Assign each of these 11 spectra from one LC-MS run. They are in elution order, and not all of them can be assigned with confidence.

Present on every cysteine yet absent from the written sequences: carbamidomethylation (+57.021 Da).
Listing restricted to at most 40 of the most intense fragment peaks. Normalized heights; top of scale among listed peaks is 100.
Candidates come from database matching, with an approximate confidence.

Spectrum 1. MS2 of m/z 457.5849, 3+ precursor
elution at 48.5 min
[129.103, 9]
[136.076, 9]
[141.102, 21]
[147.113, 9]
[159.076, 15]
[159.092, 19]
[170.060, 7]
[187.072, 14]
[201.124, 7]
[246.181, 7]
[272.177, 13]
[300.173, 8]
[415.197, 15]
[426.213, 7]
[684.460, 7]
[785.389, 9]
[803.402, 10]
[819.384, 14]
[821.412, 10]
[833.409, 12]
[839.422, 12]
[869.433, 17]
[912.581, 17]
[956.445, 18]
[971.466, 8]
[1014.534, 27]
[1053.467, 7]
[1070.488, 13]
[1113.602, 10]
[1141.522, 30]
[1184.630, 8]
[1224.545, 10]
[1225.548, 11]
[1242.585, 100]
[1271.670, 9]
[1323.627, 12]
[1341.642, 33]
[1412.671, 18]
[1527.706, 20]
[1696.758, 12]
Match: VSAVSSSGHSLLAR [90%]
Chemical formula: C57H99N19O20
Theoretical neutral mass: 1369.7314 Da
Interpreted peaks: 1014.534 [y10] | 1113.602 [y11] | 1184.630 [y12] | 1271.670 [y13]
Probably co-isolated: LWDAVTANHDKDDQAK, charge 4, m/z 457.47; its peaks: 147.113 [y1] | 300.173 [b2] | 415.197 [b3] | 819.384 [y7] | 956.445 [y8] | 1070.488 [y9] | 1141.522 [y10] | 1341.642 [y12] | 1412.671 [y13] | 1527.706 [y14]

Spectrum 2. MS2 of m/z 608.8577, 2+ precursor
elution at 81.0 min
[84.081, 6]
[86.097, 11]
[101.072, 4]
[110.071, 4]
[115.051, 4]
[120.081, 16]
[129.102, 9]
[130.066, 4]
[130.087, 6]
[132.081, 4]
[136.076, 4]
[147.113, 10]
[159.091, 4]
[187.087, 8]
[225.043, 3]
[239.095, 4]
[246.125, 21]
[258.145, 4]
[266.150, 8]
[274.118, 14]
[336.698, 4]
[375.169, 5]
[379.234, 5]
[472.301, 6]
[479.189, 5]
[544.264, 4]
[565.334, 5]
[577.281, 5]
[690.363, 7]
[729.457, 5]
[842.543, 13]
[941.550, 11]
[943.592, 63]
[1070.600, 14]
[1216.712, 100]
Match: SWTLVRVVEK [99%]
Chemical formula: C56H93N15O15
Theoretical neutral mass: 1215.6976 Da
Interpreted peaks: 84.081 [Imm-K-NH3] | 86.097 [Imm-L/I] | 129.102 [y1-H2O] | 130.087 [y1-NH3] | 147.113 [y1] | 159.091 [Imm-W] | 246.125 [a2] | 258.145 [y2-H2O] | 274.118 [b2] | 375.169 [b3] | 472.301 [y8^2] | 565.334 [y9^2] | 729.457 [y6] | 842.543 [y7] | 941.550 [b8] | 943.592 [y8] | 1070.600 [b9]

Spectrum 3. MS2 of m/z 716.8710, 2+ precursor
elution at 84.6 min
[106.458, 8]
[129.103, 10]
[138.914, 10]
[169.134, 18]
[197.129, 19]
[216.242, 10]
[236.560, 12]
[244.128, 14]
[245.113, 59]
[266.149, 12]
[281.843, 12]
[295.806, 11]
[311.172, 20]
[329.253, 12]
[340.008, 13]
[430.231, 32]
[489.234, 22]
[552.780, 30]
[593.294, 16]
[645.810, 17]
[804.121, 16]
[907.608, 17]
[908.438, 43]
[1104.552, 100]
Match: ITNPVSLDYPDAK [90%]
Chemical formula: C64H101N15O22
Theoretical neutral mass: 1431.7246 Da
Interpreted peaks: 129.103 [y1-H2O] | 197.129 [b2-H2O] | 311.172 [b3-H2O] | 430.231 [y4] | 489.234 [LDYP internal] | 552.780 [y10^2] | 593.294 [y5] | 908.438 [y8] | 1104.552 [y10]

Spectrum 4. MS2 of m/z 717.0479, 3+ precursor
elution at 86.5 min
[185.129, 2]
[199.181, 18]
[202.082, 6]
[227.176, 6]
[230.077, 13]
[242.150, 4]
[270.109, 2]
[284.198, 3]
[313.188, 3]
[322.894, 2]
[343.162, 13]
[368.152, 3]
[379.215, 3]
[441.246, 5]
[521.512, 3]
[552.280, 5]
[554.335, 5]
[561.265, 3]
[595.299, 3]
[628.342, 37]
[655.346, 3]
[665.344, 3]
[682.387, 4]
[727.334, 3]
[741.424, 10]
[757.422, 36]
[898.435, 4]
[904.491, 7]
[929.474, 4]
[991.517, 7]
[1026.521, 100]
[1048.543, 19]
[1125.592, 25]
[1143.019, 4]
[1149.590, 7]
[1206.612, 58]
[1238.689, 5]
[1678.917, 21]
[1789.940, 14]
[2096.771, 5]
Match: NDLQGAQLAIVPGDPERVEK [90%]
Chemical formula: C92H153N27O32
Theoretical neutral mass: 2148.1175 Da
Interpreted peaks: 185.129 [LA internal] | 202.082 [a2] | 230.077 [b2] | 242.150 [LQ internal] | 270.109 [PGD internal] | 313.188 [AQL internal] | 343.162 [b3] | 379.215 [y6^2] | 727.334 [b7] | 757.422 [y6] | 929.474 [y8] | 1026.521 [y9] | 1125.592 [y10] | 1238.689 [y11] | 1678.917 [y16] | 1789.940 [y17-NH3]
Probably co-isolated: IIGTGSYLPEQVR, charge 2, m/z 716.90; its peaks: 227.176 [b2] | 284.198 [b3] | 628.342 [y5] | 741.424 [y6] | 904.491 [y7] | 991.517 [y8] | 1048.543 [y9] | 1149.590 [y10] | 1206.612 [y11]

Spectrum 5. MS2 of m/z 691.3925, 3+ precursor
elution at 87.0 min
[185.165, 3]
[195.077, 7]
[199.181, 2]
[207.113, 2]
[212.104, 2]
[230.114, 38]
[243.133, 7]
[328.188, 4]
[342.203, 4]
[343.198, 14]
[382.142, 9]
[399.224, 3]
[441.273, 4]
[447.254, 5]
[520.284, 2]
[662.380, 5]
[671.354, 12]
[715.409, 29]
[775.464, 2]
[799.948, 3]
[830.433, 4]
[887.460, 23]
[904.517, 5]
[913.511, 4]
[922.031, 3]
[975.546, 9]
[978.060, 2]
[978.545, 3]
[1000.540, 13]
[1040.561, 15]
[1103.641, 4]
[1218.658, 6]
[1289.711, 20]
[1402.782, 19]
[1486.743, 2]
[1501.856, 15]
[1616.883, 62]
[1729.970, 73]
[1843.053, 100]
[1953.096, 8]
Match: TQLIDVIADKAELSKTQAK [99%]
Chemical formula: C90H158N24O31
Theoretical neutral mass: 2071.1525 Da
Interpreted peaks: 212.104 [b2-H2O] | 230.114 [b2] | 243.133 [EL internal] | 328.188 [IDV internal] | 342.203 [LID internal] | 343.198 [b3] | 399.224 [DVIA internal] | 441.273 [LIDV internal] | 447.254 [y4] | 662.380 [y6] | 775.464 [y7] | 799.948 [y15-H2O^2] | 904.517 [y8] | 913.511 [y17-NH3^2] | 922.031 [y17^2] | 975.546 [y9] | 1103.641 [y10] | 1218.658 [y11] | 1289.711 [y12] | 1402.782 [y13] | 1501.856 [y14] | 1616.883 [y15] | 1729.970 [y16] | 1843.053 [y17] | 1953.096 [y18-H2O]

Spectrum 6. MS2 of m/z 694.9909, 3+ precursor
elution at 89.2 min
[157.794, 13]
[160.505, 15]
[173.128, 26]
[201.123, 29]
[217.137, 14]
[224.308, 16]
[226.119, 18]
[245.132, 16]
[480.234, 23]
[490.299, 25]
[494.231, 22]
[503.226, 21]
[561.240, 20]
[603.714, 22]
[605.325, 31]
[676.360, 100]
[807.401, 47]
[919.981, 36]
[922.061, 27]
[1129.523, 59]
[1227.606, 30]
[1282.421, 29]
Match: TVEVSHGNYAAM[Oxidation]MADTITR [85%]
Chemical formula: C86H139N25O31S2
Theoretical neutral mass: 2081.9510 Da
Interpreted peaks: 173.128 [a2] | 201.123 [b2] | 490.299 [y4] | 494.231 [b9^2] | 605.325 [y5] | 676.360 [y6] | 807.401 [y7] | 1129.523 [b11]

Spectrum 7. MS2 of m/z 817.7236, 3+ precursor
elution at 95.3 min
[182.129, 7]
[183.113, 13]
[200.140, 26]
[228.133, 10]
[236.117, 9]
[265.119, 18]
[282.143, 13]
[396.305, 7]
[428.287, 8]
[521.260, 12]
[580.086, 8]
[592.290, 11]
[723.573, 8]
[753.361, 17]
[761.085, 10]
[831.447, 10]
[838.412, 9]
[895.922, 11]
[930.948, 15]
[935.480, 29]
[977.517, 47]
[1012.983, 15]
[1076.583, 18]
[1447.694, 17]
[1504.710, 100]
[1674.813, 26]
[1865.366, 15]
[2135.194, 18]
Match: QVAEYADGIGPDYHMLVAEGSTK [90%]
Chemical formula: C107H163N27O37S
Theoretical neutral mass: 2450.1424 Da
Interpreted peaks: 200.140 [a2] | 228.133 [b2] | 282.143 [b3-NH3] | 521.260 [y5] | 592.290 [y6] | 930.948 [y18^2] | 935.480 [y9] | 1447.694 [y13] | 1504.710 [y14] | 1674.813 [y16]

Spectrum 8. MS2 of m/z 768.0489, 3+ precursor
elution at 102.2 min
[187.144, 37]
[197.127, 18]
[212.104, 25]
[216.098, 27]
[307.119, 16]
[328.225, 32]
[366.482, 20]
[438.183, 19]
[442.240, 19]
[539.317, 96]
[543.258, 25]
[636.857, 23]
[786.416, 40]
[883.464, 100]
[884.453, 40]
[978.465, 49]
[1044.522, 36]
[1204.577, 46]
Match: SQLDAWREAFSQPPYNAPPK [60%]
Interpreted peaks: 216.098 [b2] | 442.240 [y8^2] | 543.258 [PPYNA internal] | 786.416 [y7] | 883.464 [y8] | 1204.577 [b10]

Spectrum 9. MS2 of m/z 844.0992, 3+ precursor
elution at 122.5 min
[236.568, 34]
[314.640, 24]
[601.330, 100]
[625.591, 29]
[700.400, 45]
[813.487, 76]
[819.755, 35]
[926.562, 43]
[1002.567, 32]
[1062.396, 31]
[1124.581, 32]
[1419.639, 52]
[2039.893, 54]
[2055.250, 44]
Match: ITRMDVWNDSAEWILVPEISR [60%]
Interpreted peaks: 601.330 [y5] | 700.400 [y6] | 813.487 [y7] | 926.562 [y8]

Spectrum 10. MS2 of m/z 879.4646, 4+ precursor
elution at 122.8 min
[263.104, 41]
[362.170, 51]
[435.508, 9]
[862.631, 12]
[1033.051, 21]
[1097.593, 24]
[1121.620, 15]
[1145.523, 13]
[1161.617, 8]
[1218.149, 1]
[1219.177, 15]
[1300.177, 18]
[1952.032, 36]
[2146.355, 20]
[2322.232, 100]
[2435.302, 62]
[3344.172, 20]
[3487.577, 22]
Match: DFVVLTGNAYLEQLDSNITGDKITYLVKEQK [60%]
Interpreted peaks: 263.104 [b2] | 362.170 [b3] | 1033.051 [y18^2] | 1161.617 [y20^2] | 1218.149 [y21^2] | 1952.032 [y17] | 2322.232 [y20] | 2435.302 [y21]

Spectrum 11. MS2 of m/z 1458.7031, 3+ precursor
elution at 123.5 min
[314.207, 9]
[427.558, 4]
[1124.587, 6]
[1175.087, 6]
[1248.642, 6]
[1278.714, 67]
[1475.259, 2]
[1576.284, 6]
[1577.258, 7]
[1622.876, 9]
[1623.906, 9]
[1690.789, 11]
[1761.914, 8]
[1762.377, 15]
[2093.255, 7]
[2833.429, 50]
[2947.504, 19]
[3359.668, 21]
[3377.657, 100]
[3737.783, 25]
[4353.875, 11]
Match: TLVYCSEGSPEGFNPQLFTSGTTYDASSVPIYNRLVEFK [60%]
Interpreted peaks: 314.207 [b3] | 1278.714 [y10] | 1576.284 [y28^2] | 1622.876 [y14] | 2833.429 [y25] | 3359.668 [y30-H2O] | 3377.657 [y30] | 3737.783 [y34]

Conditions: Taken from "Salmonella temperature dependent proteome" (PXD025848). The sample was taken from Salmonella enterica subsp. enterica serovar Typhimurium str. 14028S. Sample details: strain: 14028s (NCTC 12023); genotype: wild type; material: whole cell lysate; treatment: growth temperature 20 °C; medium: LB medium. The proteins underwent trypsin digestion. The mass spectrometer used for acquisition was Q Exactive.